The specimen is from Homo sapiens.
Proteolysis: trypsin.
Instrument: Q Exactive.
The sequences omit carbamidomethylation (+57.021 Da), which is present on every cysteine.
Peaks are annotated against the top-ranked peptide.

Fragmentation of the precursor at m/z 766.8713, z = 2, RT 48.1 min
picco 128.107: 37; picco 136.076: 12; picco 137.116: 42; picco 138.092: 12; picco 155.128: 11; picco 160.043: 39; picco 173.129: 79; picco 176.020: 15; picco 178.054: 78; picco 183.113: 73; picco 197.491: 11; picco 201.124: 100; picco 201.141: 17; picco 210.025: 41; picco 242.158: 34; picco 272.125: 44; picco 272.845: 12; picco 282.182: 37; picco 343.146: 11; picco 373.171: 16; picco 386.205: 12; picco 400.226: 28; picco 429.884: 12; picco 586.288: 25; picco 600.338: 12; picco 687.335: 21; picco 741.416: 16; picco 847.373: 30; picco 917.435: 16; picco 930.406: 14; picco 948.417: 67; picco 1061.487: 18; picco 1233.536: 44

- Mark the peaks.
  137.116 is y1-H2O | 155.128 is y1 | 173.129 is a2 | 183.113 is b2-H2O | 201.124 is b2 | 242.158 is y2 | 272.125 is int VGD | 282.182 is b3-H2O | 373.171 is int TVGD | 400.226 is y4 | 586.288 is y6 | 687.335 is y7 | 847.373 is y8 | 930.406 is y9-H2O | 948.417 is y9 | 1061.487 is y10 | 1233.536 is y12

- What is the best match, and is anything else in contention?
  1) VTVGDITCTGEGTSK(+8.01) (confident, 99%)

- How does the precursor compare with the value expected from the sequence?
  Computed m/z 766.8712, giving +0.1 ppm error.

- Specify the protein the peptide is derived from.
  Interferon-inducible double-stranded RNA-dependent protein kinase activator A (PRKRA, O75569), residues 70 to 84.